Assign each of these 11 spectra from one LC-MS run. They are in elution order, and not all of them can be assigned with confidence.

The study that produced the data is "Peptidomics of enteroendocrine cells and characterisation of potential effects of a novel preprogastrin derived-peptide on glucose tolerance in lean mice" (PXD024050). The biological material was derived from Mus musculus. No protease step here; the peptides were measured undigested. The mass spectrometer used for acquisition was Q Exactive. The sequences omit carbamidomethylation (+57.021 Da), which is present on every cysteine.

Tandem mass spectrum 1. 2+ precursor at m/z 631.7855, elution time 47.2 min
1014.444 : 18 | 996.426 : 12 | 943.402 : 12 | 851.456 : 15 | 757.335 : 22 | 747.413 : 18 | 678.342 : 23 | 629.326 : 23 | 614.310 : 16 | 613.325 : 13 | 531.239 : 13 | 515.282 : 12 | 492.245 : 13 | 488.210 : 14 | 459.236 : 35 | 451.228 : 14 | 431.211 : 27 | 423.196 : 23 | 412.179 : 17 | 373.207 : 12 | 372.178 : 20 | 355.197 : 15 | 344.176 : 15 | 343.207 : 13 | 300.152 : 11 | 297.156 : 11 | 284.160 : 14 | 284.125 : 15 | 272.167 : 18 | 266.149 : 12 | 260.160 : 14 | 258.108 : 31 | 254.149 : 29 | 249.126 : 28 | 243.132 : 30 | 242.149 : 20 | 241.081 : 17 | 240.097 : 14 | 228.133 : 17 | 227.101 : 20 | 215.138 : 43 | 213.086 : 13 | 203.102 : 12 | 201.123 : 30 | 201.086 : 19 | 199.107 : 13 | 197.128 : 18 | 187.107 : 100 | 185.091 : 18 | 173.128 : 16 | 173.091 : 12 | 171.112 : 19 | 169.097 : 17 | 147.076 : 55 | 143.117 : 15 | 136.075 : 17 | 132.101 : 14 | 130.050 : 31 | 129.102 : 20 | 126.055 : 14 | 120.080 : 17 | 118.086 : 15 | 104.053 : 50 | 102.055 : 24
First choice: AVGGSAGEQEGAMV
Confidence: fairly high
PTMs: none
Calculated mass: 1261.5609 Da
Annotation: 102.055 [imm E], 104.053 [imm M], 118.086 [y1], 143.117 [a2], 171.112 [b2], 228.133 [b3], 249.126 [y2], 943.402 [b11], 996.426 [b12-H2O], 1014.444 [b12]

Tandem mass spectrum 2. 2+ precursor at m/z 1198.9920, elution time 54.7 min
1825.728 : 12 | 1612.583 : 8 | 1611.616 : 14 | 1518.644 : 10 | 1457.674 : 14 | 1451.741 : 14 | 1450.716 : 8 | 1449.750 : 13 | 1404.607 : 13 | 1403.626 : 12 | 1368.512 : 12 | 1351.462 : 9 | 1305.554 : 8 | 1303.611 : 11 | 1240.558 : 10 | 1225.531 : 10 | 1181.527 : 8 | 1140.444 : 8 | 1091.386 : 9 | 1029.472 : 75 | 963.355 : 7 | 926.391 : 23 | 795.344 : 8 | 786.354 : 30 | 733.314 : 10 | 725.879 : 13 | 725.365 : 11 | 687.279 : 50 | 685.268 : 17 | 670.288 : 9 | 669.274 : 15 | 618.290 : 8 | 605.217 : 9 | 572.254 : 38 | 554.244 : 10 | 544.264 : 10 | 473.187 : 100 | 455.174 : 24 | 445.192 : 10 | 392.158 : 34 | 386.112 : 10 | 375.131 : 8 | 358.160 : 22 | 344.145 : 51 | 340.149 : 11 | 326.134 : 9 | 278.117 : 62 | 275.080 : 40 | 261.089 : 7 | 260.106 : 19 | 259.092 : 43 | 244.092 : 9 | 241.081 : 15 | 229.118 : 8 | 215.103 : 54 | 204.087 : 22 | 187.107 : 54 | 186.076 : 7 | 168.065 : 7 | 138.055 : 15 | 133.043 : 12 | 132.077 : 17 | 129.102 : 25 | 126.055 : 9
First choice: DVEEVDVKDPNYDDDQENCV
Confidence: high
PTMs: only the fixed ones
Calculated mass: 2395.9598 Da
Annotation: 133.043 [imm C(cam)], 187.107 [a2], 215.103 [b2], 229.118 [internal-VE], 241.081 [internal-EE-H2O], 244.092 [internal-DQ], 259.092 [internal-EE], 260.106 [y2-H2O], 275.080 [internal-NC], 278.117 [y2], 326.134 [b3-H2O], 340.149 [internal-VEE-H2O], 344.145 [b3], 358.160 [internal-VEE], 375.131 [y3-NH3], 392.158 [y3], 445.192 [a4], 455.174 [b4-H2O], 473.187 [b4], 544.264 [a5], 554.244 [b5-H2O], 572.254 [b5], 605.217 [internal-PNYDD], 669.274 [b6-H2O], 687.279 [b6], 786.354 [b7], 1029.472 [b9], 1140.444 [b19^2], 1240.558 [b11], 1351.462 [y11-NH3], 1368.512 [y11], 1403.626 [b12], 1518.644 [b13], 1611.616 [y13], 1825.728 [y15]

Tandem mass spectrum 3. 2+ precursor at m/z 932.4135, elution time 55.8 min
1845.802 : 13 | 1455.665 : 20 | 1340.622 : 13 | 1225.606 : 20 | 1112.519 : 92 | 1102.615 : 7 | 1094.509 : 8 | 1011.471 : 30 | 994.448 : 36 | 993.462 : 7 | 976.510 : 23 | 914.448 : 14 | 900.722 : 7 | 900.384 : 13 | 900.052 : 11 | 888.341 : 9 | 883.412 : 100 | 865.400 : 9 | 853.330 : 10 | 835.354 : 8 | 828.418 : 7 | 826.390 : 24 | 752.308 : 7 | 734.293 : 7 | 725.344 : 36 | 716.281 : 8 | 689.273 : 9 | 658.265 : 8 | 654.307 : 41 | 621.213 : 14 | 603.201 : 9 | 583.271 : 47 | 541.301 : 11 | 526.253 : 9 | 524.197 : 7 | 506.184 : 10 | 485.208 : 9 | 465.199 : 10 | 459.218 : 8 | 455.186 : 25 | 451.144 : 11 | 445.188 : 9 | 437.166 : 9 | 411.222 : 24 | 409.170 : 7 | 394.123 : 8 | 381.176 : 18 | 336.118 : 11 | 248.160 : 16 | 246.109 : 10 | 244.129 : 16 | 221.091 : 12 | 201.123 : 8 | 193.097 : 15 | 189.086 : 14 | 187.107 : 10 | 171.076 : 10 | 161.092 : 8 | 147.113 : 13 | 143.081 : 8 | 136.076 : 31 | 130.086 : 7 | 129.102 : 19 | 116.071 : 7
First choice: STGYDDLTQGTAAGDYTK
Confidence: high
PTMs: none
Calculated mass: 1862.8170 Da
Annotation: 129.102 [y1-H2O], 130.086 [y1-NH3], 136.076 [imm Y], 143.081 [internal-AA], 147.113 [y1], 161.092 [a2], 171.076 [b2-H2O], 189.086 [b2], 193.097 [internal-GY-CO], 221.091 [internal-GY], 244.129 [internal-TAA], 246.109 [b3], 248.160 [y2], 336.118 [internal-GYD], 381.176 [a4], 394.123 [internal-YDD], 409.170 [b4], 411.222 [y3], 437.166 [internal-TGYD], 445.188 [internal-DDLT], 451.144 [internal-GYDD], 506.184 [b5-H2O], 524.197 [b5], 526.253 [y4], 583.271 [y5], 621.213 [b6-H2O], 654.307 [y6], 725.344 [y7], 734.293 [b7-H2O], 752.308 [b7], 826.390 [y8], 865.400 [y9-H2O], 883.412 [y9], 993.462 [y10-H2O], 994.448 [y10-NH3], 1011.471 [y10], 1094.509 [y11-H2O], 1112.519 [y11], 1225.606 [y12], 1340.622 [y13], 1455.665 [y14]

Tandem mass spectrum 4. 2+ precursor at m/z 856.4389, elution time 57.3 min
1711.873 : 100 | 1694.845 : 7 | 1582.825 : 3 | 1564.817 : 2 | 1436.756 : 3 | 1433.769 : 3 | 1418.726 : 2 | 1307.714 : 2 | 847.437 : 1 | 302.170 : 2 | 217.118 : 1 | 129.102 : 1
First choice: GGARPREEVVQKEQE
Confidence: low
Annotation: 847.437 [p-H2O^2], 1307.714 [b12], 1418.726 [b13-H2O], 1436.756 [b13], 1564.817 [b14], 1711.873 [p]

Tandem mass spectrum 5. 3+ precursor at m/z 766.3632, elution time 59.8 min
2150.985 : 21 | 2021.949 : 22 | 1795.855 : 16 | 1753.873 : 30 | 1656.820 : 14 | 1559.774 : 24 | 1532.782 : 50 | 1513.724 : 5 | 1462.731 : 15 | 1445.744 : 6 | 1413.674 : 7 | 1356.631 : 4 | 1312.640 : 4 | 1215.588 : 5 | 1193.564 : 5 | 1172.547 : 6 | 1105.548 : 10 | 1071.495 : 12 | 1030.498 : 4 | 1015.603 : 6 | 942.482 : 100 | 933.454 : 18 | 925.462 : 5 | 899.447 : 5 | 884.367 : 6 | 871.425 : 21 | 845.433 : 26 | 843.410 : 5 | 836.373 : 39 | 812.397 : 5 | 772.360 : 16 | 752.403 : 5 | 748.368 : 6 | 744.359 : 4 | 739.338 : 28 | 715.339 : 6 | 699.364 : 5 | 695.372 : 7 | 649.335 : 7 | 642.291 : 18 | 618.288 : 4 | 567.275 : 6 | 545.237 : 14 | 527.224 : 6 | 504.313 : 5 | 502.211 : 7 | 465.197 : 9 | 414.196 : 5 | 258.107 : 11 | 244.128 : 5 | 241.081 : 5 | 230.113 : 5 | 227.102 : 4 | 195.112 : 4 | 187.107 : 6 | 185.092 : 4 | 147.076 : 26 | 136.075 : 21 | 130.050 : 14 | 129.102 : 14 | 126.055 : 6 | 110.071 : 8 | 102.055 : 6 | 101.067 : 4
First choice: ANREDSVVAETQLASHSPEEQ
Confidence: fairly high
PTMs: none
Calculated mass: 2296.0567 Da
Annotation: 102.055 [imm E], 110.071 [imm H], 130.050 [y1-NH3], 147.076 [y1], 258.107 [y2-H2O], 502.211 [y4], 642.291 [b12-NH3^2], 744.359 [a7], 772.360 [b7], 871.425 [b8], 884.367 [y8], 1071.495 [b10], 1172.547 [b11], 1413.674 [b13], 1795.855 [b17], 2021.949 [b19], 2150.985 [b20]

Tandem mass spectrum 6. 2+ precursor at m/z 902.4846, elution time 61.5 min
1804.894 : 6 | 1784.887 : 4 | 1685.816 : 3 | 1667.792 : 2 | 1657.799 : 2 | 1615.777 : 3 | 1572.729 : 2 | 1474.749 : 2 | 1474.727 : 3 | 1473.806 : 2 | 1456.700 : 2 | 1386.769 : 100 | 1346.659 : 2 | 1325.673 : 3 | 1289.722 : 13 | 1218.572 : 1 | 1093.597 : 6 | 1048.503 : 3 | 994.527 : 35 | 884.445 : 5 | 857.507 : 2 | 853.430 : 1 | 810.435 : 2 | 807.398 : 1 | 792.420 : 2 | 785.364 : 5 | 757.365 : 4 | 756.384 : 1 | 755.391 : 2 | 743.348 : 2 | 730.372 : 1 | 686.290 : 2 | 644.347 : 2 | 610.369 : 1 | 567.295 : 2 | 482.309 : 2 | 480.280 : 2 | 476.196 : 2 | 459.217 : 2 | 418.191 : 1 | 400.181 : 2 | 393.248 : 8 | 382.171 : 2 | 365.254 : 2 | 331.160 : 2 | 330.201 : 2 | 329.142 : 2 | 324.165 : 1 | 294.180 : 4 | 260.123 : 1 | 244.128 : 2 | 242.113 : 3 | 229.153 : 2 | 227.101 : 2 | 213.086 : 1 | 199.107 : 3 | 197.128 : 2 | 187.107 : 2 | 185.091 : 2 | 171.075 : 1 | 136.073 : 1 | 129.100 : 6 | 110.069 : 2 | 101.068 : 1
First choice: TSAASPPVVPSAEQPRPI
Confidence: high
PTMs: none
Calculated mass: 1802.9527 Da
Annotation: 171.075 [b2-H2O], 185.091 [internal-SP], 197.128 [internal-PV], 229.153 [y2], 242.113 [b3-H2O], 260.123 [b3], 294.180 [internal-PPV], 329.142 [internal-AEQ], 331.160 [b4], 393.248 [internal-PPVV], 400.181 [b5-H2O], 418.191 [b5], 480.280 [internal-PVVPS], 482.309 [y4], 610.369 [y5], 792.420 [b9-H2O], 810.435 [b9], 994.527 [b11], 1093.597 [y10], 1289.722 [y12], 1386.769 [y13], 1473.806 [y14]

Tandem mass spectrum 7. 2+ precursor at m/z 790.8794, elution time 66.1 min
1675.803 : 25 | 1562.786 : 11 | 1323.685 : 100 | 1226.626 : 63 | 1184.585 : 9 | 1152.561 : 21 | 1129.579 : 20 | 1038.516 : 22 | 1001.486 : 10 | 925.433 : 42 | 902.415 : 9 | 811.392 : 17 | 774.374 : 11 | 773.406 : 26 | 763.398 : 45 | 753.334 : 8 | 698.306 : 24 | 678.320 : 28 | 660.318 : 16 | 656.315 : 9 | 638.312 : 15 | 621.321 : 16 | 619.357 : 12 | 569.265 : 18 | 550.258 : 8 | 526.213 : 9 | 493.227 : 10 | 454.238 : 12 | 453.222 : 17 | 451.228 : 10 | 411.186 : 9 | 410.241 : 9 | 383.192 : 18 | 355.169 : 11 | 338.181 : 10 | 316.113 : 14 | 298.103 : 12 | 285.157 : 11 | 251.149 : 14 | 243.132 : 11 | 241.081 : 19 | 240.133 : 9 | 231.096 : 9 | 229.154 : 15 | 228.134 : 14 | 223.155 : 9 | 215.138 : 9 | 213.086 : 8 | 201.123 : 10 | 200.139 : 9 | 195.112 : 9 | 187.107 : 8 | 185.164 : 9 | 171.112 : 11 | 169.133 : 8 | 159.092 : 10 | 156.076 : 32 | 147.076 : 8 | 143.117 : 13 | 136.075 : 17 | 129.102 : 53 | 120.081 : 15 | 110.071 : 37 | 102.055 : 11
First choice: EEGLNLNLEDVQAH
Confidence: high
PTMs: none
Calculated mass: 1579.7478 Da
Annotation: 102.055 [a1], 110.071 [imm H], 156.076 [y1], 231.096 [a2], 241.081 [b2-H2O], 285.157 [internal-GLN], 298.103 [b3-H2O], 316.113 [b3], 355.169 [y3], 411.186 [b4-H2O], 454.238 [y4], 526.213 [b5-NH3], 569.265 [y5], 638.312 [b6-H2O], 656.315 [b6], 698.306 [y6], 753.334 [b7-NH3], 811.392 [y7], 925.433 [y8], 1038.516 [y9], 1152.561 [y10]

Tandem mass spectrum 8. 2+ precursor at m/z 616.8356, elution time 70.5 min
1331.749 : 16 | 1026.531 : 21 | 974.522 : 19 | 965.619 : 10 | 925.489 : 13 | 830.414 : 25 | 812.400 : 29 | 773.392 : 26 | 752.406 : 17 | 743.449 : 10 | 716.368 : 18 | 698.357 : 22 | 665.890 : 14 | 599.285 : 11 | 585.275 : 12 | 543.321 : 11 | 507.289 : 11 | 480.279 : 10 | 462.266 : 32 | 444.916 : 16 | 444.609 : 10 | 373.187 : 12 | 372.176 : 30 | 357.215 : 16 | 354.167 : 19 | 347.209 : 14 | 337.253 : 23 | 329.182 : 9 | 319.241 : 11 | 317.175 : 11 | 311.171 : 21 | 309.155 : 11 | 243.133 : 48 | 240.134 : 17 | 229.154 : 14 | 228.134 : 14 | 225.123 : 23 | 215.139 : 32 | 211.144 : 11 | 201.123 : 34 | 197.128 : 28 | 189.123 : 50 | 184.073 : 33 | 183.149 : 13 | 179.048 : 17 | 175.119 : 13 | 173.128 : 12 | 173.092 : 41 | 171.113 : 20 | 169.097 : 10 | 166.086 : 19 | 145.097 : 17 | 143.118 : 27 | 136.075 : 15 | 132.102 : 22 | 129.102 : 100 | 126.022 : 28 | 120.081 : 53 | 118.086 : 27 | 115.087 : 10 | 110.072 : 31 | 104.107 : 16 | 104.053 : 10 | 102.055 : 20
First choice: LGGFGGAGVGGITAV
Confidence: high
PTMs: none
Calculated mass: 1231.6561 Da
Annotation: 118.086 [y1], 120.081 [imm F], 143.118 [a2], 171.113 [b2], 189.123 [y2], 228.134 [b3], 329.182 [internal-GGIT], 698.357 [b9-H2O], 716.368 [b9], 773.392 [b10], 812.400 [b11-H2O], 830.414 [b11], 925.489 [b12-H2O], 1026.531 [b13-H2O]

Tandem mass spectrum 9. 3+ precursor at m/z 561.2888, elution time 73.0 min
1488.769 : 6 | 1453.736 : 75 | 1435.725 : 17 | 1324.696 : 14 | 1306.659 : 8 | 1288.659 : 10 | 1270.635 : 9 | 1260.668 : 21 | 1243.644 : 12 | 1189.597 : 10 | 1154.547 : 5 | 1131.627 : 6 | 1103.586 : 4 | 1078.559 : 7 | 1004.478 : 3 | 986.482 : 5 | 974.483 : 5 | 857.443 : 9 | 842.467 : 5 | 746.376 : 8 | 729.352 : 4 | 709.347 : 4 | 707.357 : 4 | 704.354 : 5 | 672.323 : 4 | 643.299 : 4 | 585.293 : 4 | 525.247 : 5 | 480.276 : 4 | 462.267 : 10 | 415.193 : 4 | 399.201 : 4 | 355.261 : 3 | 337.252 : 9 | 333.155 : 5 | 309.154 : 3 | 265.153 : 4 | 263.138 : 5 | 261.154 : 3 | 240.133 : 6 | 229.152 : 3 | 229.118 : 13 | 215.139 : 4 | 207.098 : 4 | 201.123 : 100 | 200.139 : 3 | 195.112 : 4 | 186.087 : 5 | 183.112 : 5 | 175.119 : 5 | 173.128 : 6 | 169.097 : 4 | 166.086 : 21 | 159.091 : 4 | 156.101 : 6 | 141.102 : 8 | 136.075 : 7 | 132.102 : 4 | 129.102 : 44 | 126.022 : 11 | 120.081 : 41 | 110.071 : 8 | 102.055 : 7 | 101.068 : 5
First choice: DIEERLGSGKFGQVF
Confidence: fairly high
PTMs: none
Calculated mass: 1680.8471 Da
Annotation: 102.055 [imm E], 120.081 [imm F], 166.086 [y1], 186.087 [internal-GQ], 201.123 [a2], 229.118 [b2], 265.153 [y2], 333.155 [internal-FGQ], 415.193 [internal-EER], 643.299 [b5], 709.347 [b13^2], 1324.696 [y12], 1435.725 [y13-H2O], 1453.736 [y13]

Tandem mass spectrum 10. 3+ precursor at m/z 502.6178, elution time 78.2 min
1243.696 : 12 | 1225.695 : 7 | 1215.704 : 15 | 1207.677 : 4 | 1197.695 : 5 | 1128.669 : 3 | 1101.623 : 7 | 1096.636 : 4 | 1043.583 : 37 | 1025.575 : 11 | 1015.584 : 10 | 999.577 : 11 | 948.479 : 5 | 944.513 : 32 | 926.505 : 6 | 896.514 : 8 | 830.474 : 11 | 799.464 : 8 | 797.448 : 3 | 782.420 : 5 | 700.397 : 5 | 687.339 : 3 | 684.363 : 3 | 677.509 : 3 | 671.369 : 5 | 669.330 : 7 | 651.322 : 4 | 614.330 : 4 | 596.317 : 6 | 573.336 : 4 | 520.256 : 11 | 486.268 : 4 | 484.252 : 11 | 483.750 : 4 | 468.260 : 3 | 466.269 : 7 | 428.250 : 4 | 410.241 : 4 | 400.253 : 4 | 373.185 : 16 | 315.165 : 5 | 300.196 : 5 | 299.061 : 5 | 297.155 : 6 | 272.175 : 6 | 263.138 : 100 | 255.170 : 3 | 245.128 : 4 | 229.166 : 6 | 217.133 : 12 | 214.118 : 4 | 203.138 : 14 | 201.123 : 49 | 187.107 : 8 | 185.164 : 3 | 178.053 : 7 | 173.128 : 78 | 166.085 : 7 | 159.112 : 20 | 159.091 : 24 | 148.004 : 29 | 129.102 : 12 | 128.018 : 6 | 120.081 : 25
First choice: SLVNKEKLSPFPF
Confidence: high
PTMs: none
Calculated mass: 1504.8290 Da
Annotation: 120.081 [imm F], 166.085 [y1], 173.128 [a2], 201.123 [b2], 214.118 [internal-VN], 245.128 [y2-H2O], 263.138 [y2], 671.369 [b6], 799.464 [b7], 999.577 [b9], 1096.636 [b10], 1215.704 [a11], 1225.695 [b11-H2O], 1243.696 [b11]

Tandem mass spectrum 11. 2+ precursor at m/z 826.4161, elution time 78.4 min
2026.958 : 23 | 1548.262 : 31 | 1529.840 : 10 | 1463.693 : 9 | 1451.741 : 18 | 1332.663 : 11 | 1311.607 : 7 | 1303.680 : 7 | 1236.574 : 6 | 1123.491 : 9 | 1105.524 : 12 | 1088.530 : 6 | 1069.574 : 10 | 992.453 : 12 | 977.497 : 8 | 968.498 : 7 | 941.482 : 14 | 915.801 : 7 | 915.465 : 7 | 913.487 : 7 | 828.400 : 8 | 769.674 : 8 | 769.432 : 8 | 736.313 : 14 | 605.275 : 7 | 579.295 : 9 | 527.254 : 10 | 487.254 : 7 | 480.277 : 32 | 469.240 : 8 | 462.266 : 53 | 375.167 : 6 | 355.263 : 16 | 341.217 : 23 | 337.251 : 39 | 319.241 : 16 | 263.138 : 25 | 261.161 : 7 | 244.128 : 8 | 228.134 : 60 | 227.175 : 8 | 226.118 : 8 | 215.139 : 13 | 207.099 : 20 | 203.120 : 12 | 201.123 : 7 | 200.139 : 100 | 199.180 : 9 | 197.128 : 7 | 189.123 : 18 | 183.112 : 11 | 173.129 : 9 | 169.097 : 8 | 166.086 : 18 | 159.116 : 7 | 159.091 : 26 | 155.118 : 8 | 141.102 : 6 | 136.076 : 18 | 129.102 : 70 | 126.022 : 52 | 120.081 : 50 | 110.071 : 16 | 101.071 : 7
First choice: NILGTNTIMDKMMVA
Confidence: fairly high
PTMs: none
Calculated mass: 1650.8143 Da
Annotation: 189.123 [y2], 200.139 [a2], 228.134 [b2], 341.217 [b3], 375.167 [internal-MDK], 579.295 [y5], 941.482 [b9-NH3], 1236.574 [y11-H2O], 1311.607 [y12], 1332.663 [b12], 1463.693 [b13]